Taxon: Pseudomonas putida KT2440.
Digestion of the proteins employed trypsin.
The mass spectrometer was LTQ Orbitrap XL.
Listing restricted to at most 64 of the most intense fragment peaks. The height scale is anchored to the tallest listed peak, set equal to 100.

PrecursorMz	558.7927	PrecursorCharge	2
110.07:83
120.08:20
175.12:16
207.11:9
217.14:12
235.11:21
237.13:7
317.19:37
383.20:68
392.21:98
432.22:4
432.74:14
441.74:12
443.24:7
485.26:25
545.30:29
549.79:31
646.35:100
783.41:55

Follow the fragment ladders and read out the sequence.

The neutral mass calculated from the precursor m/z 558.7927 and charge 2+ is 1115.571 Da.

Here is the y series, read from the C-terminus and starting from water plus a proton (19.018):
y1 175.12: +156.10 = R
y3 317.19: +142.07 = maybe A + A
y4 432.22: +115.03 = D
y5 545.30: +113.08 = L/I
y6 646.35: +101.05 = T
y7 783.41: +137.06 = H
What remains between the final y ion and the whole peptide (MH+)? 333.17 = residues not identified by this step

Combined: {333.17}HTLD{142.07}R. These steps give only the mass of each gap. Any L could be I.

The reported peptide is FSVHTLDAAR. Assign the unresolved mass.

333.17: FSV, 333.169 by calculation
142.07: AA, 142.074 by calculation
Whole peptide: calculated 1115.572 Da, measured 1115.571.

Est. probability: 99%
Interpreted peaks: 110.07 = immonium H, 120.08 = immonium F, 175.12 = y1+, 207.11 = a2+, 235.11 = b2+, 237.13 = int. VH, 317.19 = y3+, 383.20 = y7-H2O++, 392.21 = y7++, 432.22 = y4+, 432.74 = y8-H2O++, 441.74 = y8++, 485.26 = y9++, 545.30 = y5+, 549.79 = p-H2O++, 646.35 = y6+, 783.41 = y7+